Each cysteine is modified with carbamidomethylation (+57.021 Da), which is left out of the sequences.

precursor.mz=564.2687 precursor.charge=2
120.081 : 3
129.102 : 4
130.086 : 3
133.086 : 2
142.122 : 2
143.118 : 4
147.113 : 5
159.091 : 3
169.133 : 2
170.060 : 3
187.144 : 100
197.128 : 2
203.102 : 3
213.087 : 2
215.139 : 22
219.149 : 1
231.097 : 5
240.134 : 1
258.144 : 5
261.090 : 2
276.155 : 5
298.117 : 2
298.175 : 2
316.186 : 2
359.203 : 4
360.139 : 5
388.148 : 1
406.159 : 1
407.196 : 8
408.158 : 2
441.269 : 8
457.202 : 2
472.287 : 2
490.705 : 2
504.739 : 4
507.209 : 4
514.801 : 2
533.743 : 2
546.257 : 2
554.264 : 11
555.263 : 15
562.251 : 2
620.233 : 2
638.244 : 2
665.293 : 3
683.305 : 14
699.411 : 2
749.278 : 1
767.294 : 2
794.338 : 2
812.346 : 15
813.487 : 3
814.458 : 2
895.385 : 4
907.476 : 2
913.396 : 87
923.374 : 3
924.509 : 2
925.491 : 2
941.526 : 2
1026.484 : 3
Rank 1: TLTEQ[Deamidated]FMEK [99%]
Modifications: deamidation on Q5 | Chemical formula: C49H78N10O18S | Monoisotopic mass: 1126.5216 Da | Mass error: +1.1 ppm | Intensity explained: 83% | Backbone bonds with an ion: 8 of 8 | Taxon: Homo sapiens | Precursor neutral mass: 1126.523 Da | Order not shown by the fragments: none
Peak assignments:
imm. F: 120.081
y1-H2O: 129.102
y1-NH3: 130.086
y1: 147.113
a2: 187.144
b2-H2O: 197.128
int(TE-CO): 203.102
int(TE-H2O): 213.087
b2: 215.139
int(TE): 231.097
y2-H2O: 258.144
int(ME): 261.090
y2: 276.155
b3-H2O: 298.175
b3: 316.186
int(TEQ[Deamidated]): 360.139
int(EQ[Deamidated]F-H2O): 388.148
int(EQ[Deamidated]F): 406.159
y3: 407.196
int(Q[Deamidated]FM): 408.158
y7++: 457.202
y8-H2O++: 504.739
int(TEQ[Deamidated]F): 507.209
y4: 554.264
precursor-H2O++: 555.263
y5-H2O: 665.293
y5: 683.305
y6-H2O: 794.338
y6: 812.346
y7-H2O: 895.385
y7: 913.396
y8: 1026.484

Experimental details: The analysed material came from Homo sapiens. Fragmentation = HCD.